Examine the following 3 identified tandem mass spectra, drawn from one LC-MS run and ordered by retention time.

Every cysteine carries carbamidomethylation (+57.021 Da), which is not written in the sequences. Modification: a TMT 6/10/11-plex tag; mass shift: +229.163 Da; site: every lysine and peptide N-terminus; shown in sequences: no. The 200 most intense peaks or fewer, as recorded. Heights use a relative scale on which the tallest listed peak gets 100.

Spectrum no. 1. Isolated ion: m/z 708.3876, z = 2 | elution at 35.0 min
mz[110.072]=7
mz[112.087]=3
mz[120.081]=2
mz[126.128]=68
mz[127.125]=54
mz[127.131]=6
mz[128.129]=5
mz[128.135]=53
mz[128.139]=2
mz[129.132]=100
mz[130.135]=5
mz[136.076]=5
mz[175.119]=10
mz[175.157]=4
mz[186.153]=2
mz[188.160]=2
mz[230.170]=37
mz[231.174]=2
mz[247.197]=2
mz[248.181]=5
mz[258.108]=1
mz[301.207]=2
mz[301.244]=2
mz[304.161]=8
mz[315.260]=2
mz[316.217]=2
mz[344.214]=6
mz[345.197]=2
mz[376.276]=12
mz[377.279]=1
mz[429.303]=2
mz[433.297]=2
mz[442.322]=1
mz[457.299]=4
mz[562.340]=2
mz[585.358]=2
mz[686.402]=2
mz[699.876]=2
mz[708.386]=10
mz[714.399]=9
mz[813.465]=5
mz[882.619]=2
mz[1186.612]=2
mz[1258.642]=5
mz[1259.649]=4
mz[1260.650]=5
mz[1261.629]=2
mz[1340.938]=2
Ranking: {"NLQEVLGEER": "99%"}
Calculated monoisotopic mass: 1414.7619 Da
Bonds covered: 7 of 9
Stretches of unproven order: L6-E8
Fragment ions: imm(R-NH3) at 112.09, reporter ion at 126.13, reporter ion at 127.13, reporter ion at 127.13, reporter ion at 128.13, reporter ion at 128.14, reporter ion at 128.14, reporter ion at 129.13, reporter ion at 130.14, y1 at 175.12, whole tag at 230.17, whole tag+i at 231.17, y2 at 304.16, a1 at 316.22, b1 at 344.21, a2 at 429.30, b2 at 457.30, b3 at 585.36, a4 at 686.40, p-NH3^2 at 699.88, p^2 at 708.39, b4 at 714.40, b5 at 813.47

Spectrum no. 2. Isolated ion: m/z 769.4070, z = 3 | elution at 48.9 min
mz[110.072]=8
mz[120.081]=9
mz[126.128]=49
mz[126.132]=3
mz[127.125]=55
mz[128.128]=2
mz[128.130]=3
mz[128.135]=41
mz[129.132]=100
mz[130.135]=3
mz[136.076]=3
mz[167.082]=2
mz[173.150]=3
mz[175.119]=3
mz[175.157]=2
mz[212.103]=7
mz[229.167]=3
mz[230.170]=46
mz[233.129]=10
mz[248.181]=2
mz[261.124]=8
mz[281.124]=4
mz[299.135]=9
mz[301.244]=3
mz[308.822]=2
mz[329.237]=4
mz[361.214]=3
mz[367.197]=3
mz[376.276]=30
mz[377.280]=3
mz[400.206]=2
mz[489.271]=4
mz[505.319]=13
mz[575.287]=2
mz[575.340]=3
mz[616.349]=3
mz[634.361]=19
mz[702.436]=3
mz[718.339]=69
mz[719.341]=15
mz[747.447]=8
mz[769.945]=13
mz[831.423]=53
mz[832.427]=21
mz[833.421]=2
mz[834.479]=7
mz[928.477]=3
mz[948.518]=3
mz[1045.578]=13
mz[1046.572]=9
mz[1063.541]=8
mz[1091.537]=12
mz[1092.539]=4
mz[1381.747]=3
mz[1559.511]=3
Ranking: {"VCGGDLPYVAPNSLEEK": "99%"}
Calculated monoisotopic mass: 2305.2030 Da
Bonds covered: 13 of 16
Stretches of unproven order: G3-D5, V9-A10
Fragment ions: reporter ion at 126.13, reporter ion at 126.13, reporter ion at 127.13, reporter ion at 128.13, reporter ion at 128.13, reporter ion at 128.14, reporter ion at 129.13, reporter ion at 130.14, imm(Y) at 136.08, int(PN) at 212.10, whole tag at 230.17, int(PY-CO) at 233.13, int(PY) at 261.12, int(PNS-H2O) at 281.12, int(PNS) at 299.14, a1 at 301.24, b1 at 329.24, y1 at 376.28, y1+i at 377.28, b2 at 489.27, y2 at 505.32, y3-H2O at 616.35, y3 at 634.36, b5 at 718.34, b5+i at 719.34, y4 at 747.45, b6 at 831.42, b6+i at 832.43, y5 at 834.48, b7 at 928.48, y6 at 948.52, y7 at 1045.58, y7+i at 1046.57, a8 at 1063.54, b8 at 1091.54, b8+i at 1092.54

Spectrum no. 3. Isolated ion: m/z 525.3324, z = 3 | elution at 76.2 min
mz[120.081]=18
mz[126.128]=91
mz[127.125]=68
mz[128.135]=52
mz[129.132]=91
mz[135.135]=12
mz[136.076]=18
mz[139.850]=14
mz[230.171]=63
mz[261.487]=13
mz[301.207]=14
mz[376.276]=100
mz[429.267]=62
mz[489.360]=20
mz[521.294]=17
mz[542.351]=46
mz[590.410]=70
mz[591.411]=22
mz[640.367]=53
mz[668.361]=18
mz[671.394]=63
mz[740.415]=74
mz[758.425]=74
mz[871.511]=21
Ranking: {"AQLESIITLK": "99%"}
Calculated monoisotopic mass: 1572.9856 Da
Bonds covered: 9 of 9
Stretches of unproven order: none
Fragment ions: reporter ion at 126.13, reporter ion at 127.13, reporter ion at 128.14, reporter ion at 129.13, whole tag at 230.17, b1 at 301.21, y1 at 376.28, b2 at 429.27, y2 at 489.36, b3 at 542.35, y3 at 590.41, y3+i at 591.41, b4 at 671.39, b5-H2O at 740.42, b5 at 758.43, b6 at 871.51

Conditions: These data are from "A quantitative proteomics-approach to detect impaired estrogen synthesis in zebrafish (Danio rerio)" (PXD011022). The sample was taken from Danio rerio. Zebrafish were exposed for 21 days to the aromatase inhibitor fadrozole at 0, 0.1, 1 and 10 µg/L in a fish short-term reproduction assay to link aromatase inhibition with reproductive effects. Liver and gonad proteomes of each sex were quantified by TMT-6plex, with the dose groups and replicates pooled into one multiplexed run per tissue. Experimental condition: material: testis; time: 21 days exposure. The sample was digested using trypsin. Spectra from Q Exactive.